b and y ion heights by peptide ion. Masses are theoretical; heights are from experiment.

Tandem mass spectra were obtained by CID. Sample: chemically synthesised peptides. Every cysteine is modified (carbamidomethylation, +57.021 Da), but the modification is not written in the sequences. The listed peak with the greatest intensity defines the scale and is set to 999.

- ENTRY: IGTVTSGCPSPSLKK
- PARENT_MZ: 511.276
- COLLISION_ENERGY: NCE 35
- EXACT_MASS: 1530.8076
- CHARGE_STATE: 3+
peak_mz|relative abundance|ion
147.113|3|y(1)
171.113|44|b(2)
272.160|36|b(3)
275.208|5|y(2)
286.692|29|y(5)^2
330.208|2|y(6)^2
371.229|35|b(4)
378.734|189|y(7)^2
388.292|11|y(3)
458.750|15|y(8)^2
475.324|7|y(4)
487.260|73|y(9)^2
530.776|165|y(10)^2
559.309|5|b(6)
572.377|193|y(5)
581.300|999|y(11)^2
616.330|15|b(7)
630.834|330|y(12)^2
659.409|20|y(6)
681.358|845|y(13)^2
693.358|17|b(14)^2
709.869|898|y(14)^2
756.461|172|y(7)
776.361|7|b(8)
873.413|1|b(9)
916.492|3|y(8)
960.445|1|b(10)
973.514|2|y(9)
1060.546|1|y(10)
1161.593|1|y(11)
1257.614|1|b(13)

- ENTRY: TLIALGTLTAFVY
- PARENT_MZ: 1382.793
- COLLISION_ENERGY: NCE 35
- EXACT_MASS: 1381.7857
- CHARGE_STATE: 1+
peak_mz|relative abundance|ion
428.218|2|y(3)
499.255|1|y(4)
512.344|5|b(5)
569.366|9|b(6)
600.303|11|y(5)
670.413|21|b(7)
713.387|9|y(6)
783.497|77|b(8)
814.435|5|y(7)
871.456|18|y(8)
884.545|53|b(9)
955.582|150|b(10)
984.540|23|y(9)
1055.577|31|y(10)
1102.651|471|b(11)
1168.661|5|y(11)
1201.719|999|b(12)
1281.745|3|y(12)

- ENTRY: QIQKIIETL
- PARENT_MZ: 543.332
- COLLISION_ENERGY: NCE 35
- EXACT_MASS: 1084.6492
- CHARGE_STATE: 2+
peak_mz|relative abundance|ion
233.150|572|y(2)
242.150|110|b(2)
362.192|787|y(3)
370.208|42|b(3)
422.761|30|y(7)^2
427.261|54|b(7)^2
475.276|311|y(4)
477.785|999|b(8)^2
479.303|44|y(8)^2
498.303|39|b(4)
588.360|88|y(5)
611.388|156|b(5)
716.455|238|y(6)
724.472|468|b(6)
844.514|358|y(7)
853.514|471|b(7)
954.562|64|b(8)
957.598|6|y(8)

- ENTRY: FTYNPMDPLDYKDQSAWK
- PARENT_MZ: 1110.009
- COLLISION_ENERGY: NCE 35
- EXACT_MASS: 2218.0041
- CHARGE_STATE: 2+
peak_mz|relative abundance|ion
333.192|10|y(2)
404.229|8|y(3)
412.187|3|b(3)
491.261|22|y(4)
526.230|74|b(4)
619.320|57|y(5)
623.282|14|b(5)
627.312|1|y(10)^2
675.838|38|y(11)^2
733.352|12|y(12)^2
734.347|63|y(6)
743.340|2|b(12)^2
754.323|24|b(6)
798.872|13|y(13)^2
800.853|2|b(13)^2
847.398|150|y(14)^2
862.442|43|y(7)
869.350|280|b(7)
904.420|113|y(15)^2
908.398|4|b(15)^2
943.917|14|b(16)^2
966.403|4|b(8)
985.951|104|y(16)^2
1025.505|272|y(8)
1036.475|39|y(17)^2
1036.957|39|b(17)^2
1079.487|45|b(9)
1140.532|48|y(9)
1194.514|91|b(10)
1253.616|10|y(10)
1350.669|999|y(11)
1357.577|25|b(11)
1465.696|94|y(12)
1485.672|11|b(12)
1596.736|19|y(13)
1600.699|71|b(13)
1693.789|189|y(14)
1728.757|24|b(14)
1807.832|11|y(15)
1815.789|6|b(15)
1886.827|17|b(16)
1970.895|3|y(16)

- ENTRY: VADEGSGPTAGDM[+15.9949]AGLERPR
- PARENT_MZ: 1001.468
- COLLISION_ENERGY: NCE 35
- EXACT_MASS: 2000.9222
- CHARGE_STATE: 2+
peak_mz|relative abundance|ion
286.140|1|b(3)
415.182|6|b(4)
428.273|136|y(3)
472.204|12|b(5)
557.315|13|y(4)
559.236|20|b(6)
559.275|20|y(10)^2
616.257|21|b(7)
645.317|7|y(12)^2
670.399|16|y(5)
693.843|31|y(13)^2
713.310|30|b(8)
722.354|94|y(14)^2
727.421|32|y(6)
765.870|28|y(15)^2
798.458|39|y(7)
814.358|19|b(9)
858.902|999|y(17)^2
885.395|106|b(10)
914.413|4|b(19)^2
916.416|101|y(18)^2
942.416|18|b(11)
945.493|627|y(8)
951.934|71|y(19)^2
1057.443|384|b(12)
1060.520|7|y(9)
1117.542|16|y(10)
1188.579|13|y(11)
1204.479|8|b(13)
1275.516|6|b(14)
1289.627|5|y(12)
1332.537|2|b(15)
1386.679|1|y(13)
1443.701|2|y(14)
1445.621|13|b(16)
1530.733|2|y(15)
1574.664|30|b(17)
1716.797|1|y(17)
1730.765|26|b(18)
1827.818|6|b(19)

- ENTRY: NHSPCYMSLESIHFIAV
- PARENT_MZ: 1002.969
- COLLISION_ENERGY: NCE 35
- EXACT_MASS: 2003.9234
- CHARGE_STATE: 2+
peak_mz|relative abundance|ion
339.141|80|b(3)
436.194|3|b(4)
449.276|17|y(4)
458.250|12|y(8)^2
489.184|5|b(8)^2
558.308|24|y(10)^2
586.335|106|y(5)
596.225|13|b(5)
610.247|28|b(10)^2
653.763|13|b(11)^2
699.419|74|y(6)
705.360|25|y(12)^2
710.305|30|b(12)^2
759.288|57|b(6)
778.835|272|b(13)^2
785.376|85|y(13)^2
786.451|96|y(7)
833.902|39|y(14)^2
852.369|588|b(14)^2
877.418|116|y(15)^2
890.328|177|b(7)
908.911|999|b(15)^2
915.493|125|y(8)
944.429|872|b(16)^2
945.948|181|y(16)^2
977.360|156|b(8)
1028.578|24|y(9)
1090.444|23|b(9)
1115.609|133|y(10)
1219.487|125|b(10)
1246.650|87|y(11)
1306.519|35|b(11)
1409.713|57|y(12)
1419.603|240|b(12)
1556.662|41|b(13)
1666.797|606|y(14)
1703.730|5|b(14)
1753.829|273|y(15)